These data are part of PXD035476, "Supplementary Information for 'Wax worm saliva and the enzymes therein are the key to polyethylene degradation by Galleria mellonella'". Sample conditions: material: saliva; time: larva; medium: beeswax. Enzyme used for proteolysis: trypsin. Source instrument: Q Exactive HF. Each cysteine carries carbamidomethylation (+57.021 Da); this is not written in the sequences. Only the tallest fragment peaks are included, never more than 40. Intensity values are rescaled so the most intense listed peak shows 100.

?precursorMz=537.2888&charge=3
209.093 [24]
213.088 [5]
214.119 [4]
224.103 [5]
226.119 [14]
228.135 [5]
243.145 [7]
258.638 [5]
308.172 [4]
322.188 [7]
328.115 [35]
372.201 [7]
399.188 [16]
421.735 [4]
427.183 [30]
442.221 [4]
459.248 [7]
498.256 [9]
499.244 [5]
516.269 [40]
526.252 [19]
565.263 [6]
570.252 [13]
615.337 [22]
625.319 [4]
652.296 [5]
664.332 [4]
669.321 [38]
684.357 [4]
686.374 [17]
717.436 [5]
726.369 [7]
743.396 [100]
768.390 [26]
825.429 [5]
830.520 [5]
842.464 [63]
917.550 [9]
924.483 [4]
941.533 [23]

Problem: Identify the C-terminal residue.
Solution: R (arginine).

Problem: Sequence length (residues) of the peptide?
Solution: Number of residues: 15.

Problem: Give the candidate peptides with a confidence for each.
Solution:
1. NKPN(+0.98)DVVVGAVGHFR, 0.90

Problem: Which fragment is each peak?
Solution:
ion	m/z
internal-PN(+0.98)	213.088
b2-NH3+	226.119
internal-VGA	228.135
b2+	243.145
y4++	258.638
y5++	308.172
y2+	322.188
internal-PN(+0.98)D	328.115
y7++	372.201
y8++	421.735
internal-PN(+0.98)DV	427.183
y3-NH3+	442.221
y3+	459.248
y4-H2O+	498.256
y4-NH3+	499.244
y4+	516.269
internal-PN(+0.98)DVV	526.252
b5+	570.252
y5+	615.337
internal-PN(+0.98)DVVV	625.319
b6-NH3+	652.296
b6+	669.321
y13++	684.357
y6+	686.374
y7-NH3+	726.369
y7+	743.396
b7+	768.390
y8+	842.464
b9+	924.483
y9+	941.533

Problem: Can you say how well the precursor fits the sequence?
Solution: The theoretical m/z is 537.2864, which gives an error of +4.5 ppm.

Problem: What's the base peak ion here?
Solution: Ion y7+ is the peak at m/z 743.396: the last 7 residues (GAVGHFR), charge 1+.

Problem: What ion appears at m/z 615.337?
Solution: The identity of the m/z 615.337 peak is y5+: the last 5 residues (VGHFR), charge 1+.